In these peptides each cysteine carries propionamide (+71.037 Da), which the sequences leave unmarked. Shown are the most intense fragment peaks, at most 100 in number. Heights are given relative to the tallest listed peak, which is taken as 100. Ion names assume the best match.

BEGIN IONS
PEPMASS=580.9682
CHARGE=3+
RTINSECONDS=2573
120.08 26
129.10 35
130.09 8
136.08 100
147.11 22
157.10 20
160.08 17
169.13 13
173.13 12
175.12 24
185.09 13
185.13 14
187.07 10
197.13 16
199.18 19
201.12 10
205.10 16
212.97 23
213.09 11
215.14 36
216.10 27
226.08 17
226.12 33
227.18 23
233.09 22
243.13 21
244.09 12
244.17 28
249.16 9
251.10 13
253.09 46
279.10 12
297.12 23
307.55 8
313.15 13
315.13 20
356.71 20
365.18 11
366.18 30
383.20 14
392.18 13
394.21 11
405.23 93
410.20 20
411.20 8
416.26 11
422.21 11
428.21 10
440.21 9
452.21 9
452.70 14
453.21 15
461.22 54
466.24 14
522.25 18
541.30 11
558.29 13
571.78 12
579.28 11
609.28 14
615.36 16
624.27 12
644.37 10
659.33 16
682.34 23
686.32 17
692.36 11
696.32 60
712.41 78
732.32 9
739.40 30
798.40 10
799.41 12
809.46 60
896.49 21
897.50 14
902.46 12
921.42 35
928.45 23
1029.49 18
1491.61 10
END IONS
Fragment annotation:
y(1): 175.12
y(4): 416.26
y(6): 615.36
y(7): 712.41
y(7)^2: 356.71
y(8): 809.46
y(8)^2: 405.23
y(9): 896.49
b(2): 243.13
b(7): 682.34
b(10): 1029.49
a(2): 215.14
internal PPAQ: 394.21
Imm-Y: 136.08
ID: LEEGGPVYSPPAQAAVR, 99%
Modified residues: none; Monoisotopic mass: 1739.8842 Da; Error: -0.8 ppm; Share of listed intensity explained: 31%; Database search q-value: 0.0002; Source protein: Mitochondrial proton/calcium exchanger protein (LETM1, Q0VCA3); Location: 120-136; Protein's organism: Bos taurus
Probably mixed in: ENALLYDPQSSSSSNK (3+, m/z 580.61): y(1) 147.11, b(2) 244.09, b(3) 315.13, b(4) 428.21, y(5) 522.25, b(5) 541.30, y(6) 609.28, y(7) 696.32, y(9) 921.42

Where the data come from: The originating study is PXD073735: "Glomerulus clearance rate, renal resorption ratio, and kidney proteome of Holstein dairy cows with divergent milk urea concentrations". The biological material was derived from Bos taurus. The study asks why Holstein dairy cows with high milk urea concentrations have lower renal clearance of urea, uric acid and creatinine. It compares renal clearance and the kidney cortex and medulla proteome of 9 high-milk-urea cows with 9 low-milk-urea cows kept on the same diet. Sample details: strain: German Holstein; material: kidney cortex and medulla; medium: total mixed ration, 15% crude protein. The proteins had been digested by trypsin. MS instrument: Q Exactive HF.